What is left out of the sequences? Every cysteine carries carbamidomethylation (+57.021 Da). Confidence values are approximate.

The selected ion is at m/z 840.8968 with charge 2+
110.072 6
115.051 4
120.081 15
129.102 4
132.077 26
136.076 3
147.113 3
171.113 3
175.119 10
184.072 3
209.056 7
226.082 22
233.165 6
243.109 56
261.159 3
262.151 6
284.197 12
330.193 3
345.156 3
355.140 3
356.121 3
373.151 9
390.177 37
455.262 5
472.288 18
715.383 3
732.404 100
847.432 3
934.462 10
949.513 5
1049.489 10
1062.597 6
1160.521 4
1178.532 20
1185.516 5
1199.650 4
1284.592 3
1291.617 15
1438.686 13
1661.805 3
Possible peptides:
* NQFIEDSDPYPISR (confidence 0.99)
Formula: C74H109N19O26 | Theoretical neutral mass: 1679.7791 Da | Bonds covered: 10 of 13 | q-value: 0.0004 | Measured neutral mass: 1679.779 Da
Explained peaks: 175.12 (y1), 262.15 (y2), 472.29 (y4), 732.40 (y6), 847.43 (y7), 934.46 (y8), 1049.49 (y9), 1178.53 (y10), 1291.62 (y11), 1438.69 (y12), 243.11 (b2), 390.18 (b3), 455.26 (y4-NH3), 715.38 (y6-NH3), 1160.52 (y10-H2O), 226.08 (b2-NH3), 373.15 (b3-NH3), 233.17 (int FI-CO), 261.16 (int FI), 120.08 (immonium F), 136.08 (immonium Y)

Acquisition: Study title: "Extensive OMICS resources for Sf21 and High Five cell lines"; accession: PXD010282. The study's record names Spodoptera frugiperda and Trichoplusia ni. The proteins had been digested by trypsin. The peak lists were processed by MaxQuant, which moves fragments of known charge to their 1+ m/z.